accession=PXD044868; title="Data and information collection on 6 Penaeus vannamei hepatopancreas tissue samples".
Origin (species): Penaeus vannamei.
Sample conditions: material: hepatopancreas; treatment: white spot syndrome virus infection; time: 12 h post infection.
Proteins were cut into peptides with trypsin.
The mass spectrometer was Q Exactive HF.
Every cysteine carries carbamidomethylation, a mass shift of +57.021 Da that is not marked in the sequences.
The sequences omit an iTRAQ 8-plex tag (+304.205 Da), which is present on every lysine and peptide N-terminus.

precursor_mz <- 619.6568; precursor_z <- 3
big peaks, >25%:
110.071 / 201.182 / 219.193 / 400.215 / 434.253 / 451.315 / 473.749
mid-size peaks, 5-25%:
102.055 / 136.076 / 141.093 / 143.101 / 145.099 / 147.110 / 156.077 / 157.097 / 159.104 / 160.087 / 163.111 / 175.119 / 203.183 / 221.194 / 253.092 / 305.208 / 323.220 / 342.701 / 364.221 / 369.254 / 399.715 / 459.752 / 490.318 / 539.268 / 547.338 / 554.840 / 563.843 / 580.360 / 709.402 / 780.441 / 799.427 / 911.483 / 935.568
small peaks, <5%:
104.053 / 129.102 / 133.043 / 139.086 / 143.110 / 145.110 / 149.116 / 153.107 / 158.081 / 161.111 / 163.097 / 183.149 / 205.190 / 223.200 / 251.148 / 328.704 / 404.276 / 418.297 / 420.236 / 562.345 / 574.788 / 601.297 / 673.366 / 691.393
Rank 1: EIHDFMAEEK - near certain
Calculated monoisotopic mass: 1855.9600 Da
Matched intensity: 52%
Protein match: Uncharacterized protein (C7M84_016279, A0A3R7Q0Y8)
Fragment ions: 451.32 -> y1, 580.36 -> y2, 709.40 -> y3, 780.44 -> y4, 911.48 -> y5, 434.25 -> b1, 547.34 -> b2, 342.70 -> b3++, 799.43 -> b4, 400.22 -> b4++, 473.75 -> b5++, 539.27 -> b6++, 574.79 -> b7++, 562.35 -> y2-H2O, 691.39 -> y3-H2O, 251.15 -> internal IH, 253.09 -> internal HD, 102.06 -> imm E, 104.05 -> imm M, 110.07 -> imm H